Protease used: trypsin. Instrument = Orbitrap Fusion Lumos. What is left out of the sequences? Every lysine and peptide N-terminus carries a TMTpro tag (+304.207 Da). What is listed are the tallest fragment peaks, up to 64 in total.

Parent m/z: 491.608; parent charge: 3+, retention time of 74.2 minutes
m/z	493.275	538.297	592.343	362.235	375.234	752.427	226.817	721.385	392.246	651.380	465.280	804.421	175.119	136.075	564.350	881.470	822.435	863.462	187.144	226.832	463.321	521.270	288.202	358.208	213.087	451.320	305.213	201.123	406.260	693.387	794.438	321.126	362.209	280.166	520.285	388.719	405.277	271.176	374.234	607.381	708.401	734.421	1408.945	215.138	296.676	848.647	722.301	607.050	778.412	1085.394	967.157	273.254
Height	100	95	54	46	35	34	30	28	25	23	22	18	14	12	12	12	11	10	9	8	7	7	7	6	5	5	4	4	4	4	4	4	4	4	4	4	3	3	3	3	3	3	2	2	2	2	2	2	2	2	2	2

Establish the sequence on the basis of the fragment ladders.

The neutral mass is 1471.802 Da for the 3+ precursor at m/z 491.608.

In the y series, reading runs from the C-terminus and begins at water plus a proton (19.018):
y1 175.119: +156.101 = R
y2 288.202: +113.083 = L/I
y3 375.234: +87.032 = S
y4 538.297: +163.063 = Y
y5 651.380: +113.083 = L/I
y6 752.427: +101.047 = T
y7 881.470: +129.043 = E
Step from the final y ion to the whole peptide (MH+): 591.34 = a gap that could be M + R, or T + W, after taking off the terminal +304.21

From the N-terminus, the b series, with one proton (1.007) as its origin:
b1 362.235: +361.228 = G with the terminal +304.21
b2 493.275: +131.040 = M
b3 592.343: +99.068 = V
b4 721.385: +129.042 = E
b5 822.435: +101.050 = T

The assignment is GMVETLYSIR, and calculation gives its mass as 1471.803 Da. These steps cannot tell L from I.

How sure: 99%
Explained peaks: 175.119 [y1], 288.202 [y2], 375.234 [y3], 538.297 [y4], 651.380 [y5], 752.427 [y6], 881.470 [y7], 362.235 [b1], 493.275 [b2], 592.343 [b3], 721.385 [b4], 822.435 [b5], 271.176 [y2-17], 358.208 [y3-17], 520.285 [y4-18], 521.270 [y4-17], 734.421 [y6-18], 863.462 [y7-18], 804.421 [b5-18], 465.280 [a2], 564.350 [a3], 693.387 [a4], 794.438 [a5], 187.144 [int. TL-28], 201.123 [int. SI], 215.138 [int. TL], 136.075 [Imm-Y], 305.213 [whole tag]